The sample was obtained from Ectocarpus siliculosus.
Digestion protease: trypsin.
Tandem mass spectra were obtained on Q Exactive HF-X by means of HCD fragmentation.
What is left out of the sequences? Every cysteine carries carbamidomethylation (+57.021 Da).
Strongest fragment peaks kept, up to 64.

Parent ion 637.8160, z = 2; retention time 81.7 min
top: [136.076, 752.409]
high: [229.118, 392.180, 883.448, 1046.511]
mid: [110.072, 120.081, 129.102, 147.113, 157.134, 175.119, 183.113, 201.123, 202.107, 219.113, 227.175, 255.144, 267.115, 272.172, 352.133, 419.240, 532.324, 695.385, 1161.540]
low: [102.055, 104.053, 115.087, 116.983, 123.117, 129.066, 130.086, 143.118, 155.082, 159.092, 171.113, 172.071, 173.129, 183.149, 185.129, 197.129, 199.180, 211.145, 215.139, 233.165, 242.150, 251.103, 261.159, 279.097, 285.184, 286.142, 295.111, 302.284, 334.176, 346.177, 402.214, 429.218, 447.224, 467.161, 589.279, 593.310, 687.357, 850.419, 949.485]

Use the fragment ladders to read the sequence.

The precursor m/z of 637.8160 at charge 2+ translates to a neutral mass of 1273.617 Da.

With water plus a proton (19.018) as the starting point, the y ladder from the C-terminus reads:
y1 175.119: +156.101 = R
y2 272.172: +97.053 = P
y3 419.240: +147.068 = F
y4 532.324: +113.084 = L/I
y5 695.385: +163.061 = Y
y6 752.409: +57.024 = G
y7 883.448: +131.039 = M
y8 1046.511: +163.063 = Y
y9 1161.540: +115.029 = D
Taking the last y ion from MH+ leaves 113.08 = L/I

b ions read from the N-terminal end; the starting point is a proton (1.007):
b2 229.118: +228.111 = perhaps D + L/I, or E + V, or M + P (order unknown)
b3 392.180: +163.062 = Y

The matching sequence is LDYMGYIFPR, which has a calculated mass of 1273.617 Da. These steps cannot tell L from I.

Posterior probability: 99%
Assignments:
104.05: immonium M
120.08: immonium F
136.08: immonium Y
175.12: y1
201.12: a2
229.12: b2
233.17: internal IF-CO
251.10: internal DY-CO
255.14: y2-NH3
261.16: internal IF
267.12: internal YM-CO
272.17: y2
279.10: internal DY
295.11: internal YM
334.18: internal GYI
352.13: internal YMG
392.18: b3
402.21: y3-NH3
419.24: y3
467.16: internal DYMG
532.32: y4
695.39: y5
752.41: y6
883.45: y7
1046.51: y8
1161.54: y9